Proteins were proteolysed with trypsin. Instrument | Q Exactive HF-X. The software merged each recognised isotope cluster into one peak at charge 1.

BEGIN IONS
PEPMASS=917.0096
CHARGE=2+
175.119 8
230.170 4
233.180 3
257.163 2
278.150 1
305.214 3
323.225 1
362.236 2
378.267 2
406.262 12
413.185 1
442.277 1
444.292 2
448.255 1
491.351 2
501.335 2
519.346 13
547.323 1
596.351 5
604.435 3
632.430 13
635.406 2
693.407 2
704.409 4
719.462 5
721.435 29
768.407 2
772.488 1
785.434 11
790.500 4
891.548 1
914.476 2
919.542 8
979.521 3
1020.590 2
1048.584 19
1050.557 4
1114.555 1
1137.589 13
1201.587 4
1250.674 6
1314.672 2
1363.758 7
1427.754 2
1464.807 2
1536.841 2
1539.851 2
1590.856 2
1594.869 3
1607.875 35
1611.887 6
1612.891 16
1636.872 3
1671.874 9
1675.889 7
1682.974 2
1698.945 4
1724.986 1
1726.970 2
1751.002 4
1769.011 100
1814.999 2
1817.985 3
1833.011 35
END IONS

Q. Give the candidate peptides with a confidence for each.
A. (tmtpro)-TLISAEEPPM(ox)AVVR
Estimated probability: 0.99

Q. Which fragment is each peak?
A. 175.119 (y1) | 257.163 (y2-NH3) | 305.214 (whole tag) | 378.267 (a1) | 406.262 (b1) | 413.185 (internal-PPM(ox)A) | 444.292 (y4) | 491.351 (a2) | 501.335 (b2-H2O) | 519.346 (b2) | 604.435 (a3) | 632.430 (b3) | 719.462 (b4) | 721.435 (y7-CH4SO) | 768.407 (y7-NH3) | 772.488 (b5-H2O) | 785.434 (y7) | 790.500 (b5) | 891.548 (a6) | 914.476 (y8) | 919.542 (b6) | 979.521 (y9-CH4SO) | 1020.590 (a7) | 1048.584 (b7) | 1050.557 (y10-CH4SO) | 1114.555 (y10) | 1137.589 (y11-CH4SO) | 1201.587 (y11) | 1250.674 (y12-CH4SO) | 1314.672 (y12) | 1363.758 (y13-CH4SO) | 1427.754 (y13) | 1833.011 (parent)

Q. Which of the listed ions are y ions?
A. y1, y4, y7, y8, y10, y11, y12 and y13.

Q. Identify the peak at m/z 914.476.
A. Peak at m/z 914.476, assigned y8: the last 8 residues (EPPMAVVR), charge 1+.

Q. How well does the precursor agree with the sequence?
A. We calculate m/z 917.0092, so the error is +0.4 ppm.